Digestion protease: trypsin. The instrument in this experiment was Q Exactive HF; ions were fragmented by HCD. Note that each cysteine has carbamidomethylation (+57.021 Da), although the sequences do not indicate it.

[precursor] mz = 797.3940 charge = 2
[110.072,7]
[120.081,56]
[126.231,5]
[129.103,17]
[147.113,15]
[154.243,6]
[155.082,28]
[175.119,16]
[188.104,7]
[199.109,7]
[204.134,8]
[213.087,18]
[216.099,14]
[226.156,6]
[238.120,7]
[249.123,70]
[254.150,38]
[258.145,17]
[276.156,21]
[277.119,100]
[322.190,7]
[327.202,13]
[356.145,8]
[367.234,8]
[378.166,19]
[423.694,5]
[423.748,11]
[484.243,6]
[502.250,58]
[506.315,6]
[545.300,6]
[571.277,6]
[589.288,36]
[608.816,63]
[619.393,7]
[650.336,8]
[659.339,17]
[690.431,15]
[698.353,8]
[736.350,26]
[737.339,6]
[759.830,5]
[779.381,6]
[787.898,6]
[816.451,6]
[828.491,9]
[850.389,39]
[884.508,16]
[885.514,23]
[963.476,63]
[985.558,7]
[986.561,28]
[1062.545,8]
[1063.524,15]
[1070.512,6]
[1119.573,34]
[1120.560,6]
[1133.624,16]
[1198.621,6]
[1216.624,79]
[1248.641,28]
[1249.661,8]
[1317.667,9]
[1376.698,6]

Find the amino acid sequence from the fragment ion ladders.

The precursor m/z of 797.3940 at charge 2+ translates to a neutral mass of 1592.773 Da.

Reading from the C-terminal end, the y series starts at water plus a proton (19.018):
y1 147.113: +128.095 = K
y2 276.156: +129.043 = E
y4 502.250: +226.094 = perhaps E + P (order unknown)
y5 589.288: +87.038 = S
y6 736.350: +147.062 = F
y7 850.389: +114.039 = N
y8 963.476: +113.087 = L/I
y9 1062.545: +99.069 = V
y10 1119.573: +57.028 = G
y11 1216.624: +97.051 = P
y12 1317.667: +101.043 = T
Gap between the last y ion and the whole peptide (MH+): 276.11 = perhaps E + F (order unknown)

b ions: N-terminus first, starting mass one proton (1.007):
b2 277.119: +276.112 = perhaps E + F (order unknown)
b3 378.166: +101.047 = T

Result: {276.112}TPGVLNFS{226.094}EK, incomplete where a mass is shown. L is written for L/I.

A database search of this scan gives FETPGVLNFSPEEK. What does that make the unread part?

Gap 276.112 -> FE (276.111)
Gap 226.094 -> PE (226.095)
Its calculated mass is 1592.772 Da, and the precursor gives 1592.773.

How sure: 99%
Fragment matches: y1 +K = 147.113, y2 +E = 276.156, y4 +PE = 502.250, y5 +S = 589.288, y6 +F = 736.350, y7 +N = 850.389, y8 +L = 963.476, y9 +V = 1062.545, y10 +G = 1119.573, y11 +P = 1216.624, y11^2 = 608.816, y12 +T = 1317.667, y12^2 = 659.339, b2 +FE = 277.119, b3 +T = 378.166, y1-18 = 129.103, y2-18 = 258.145, y4-18 = 484.243, y5-18 = 571.277, y11-18 = 1198.621, y12-18^2 = 650.336, a2 = 249.123, internal PG = 155.082, internal TP = 199.109, internal PGV = 254.150, internal VLN = 327.202, internal PEE = 356.145, internal PGVL = 367.234, imm(F) = 120.081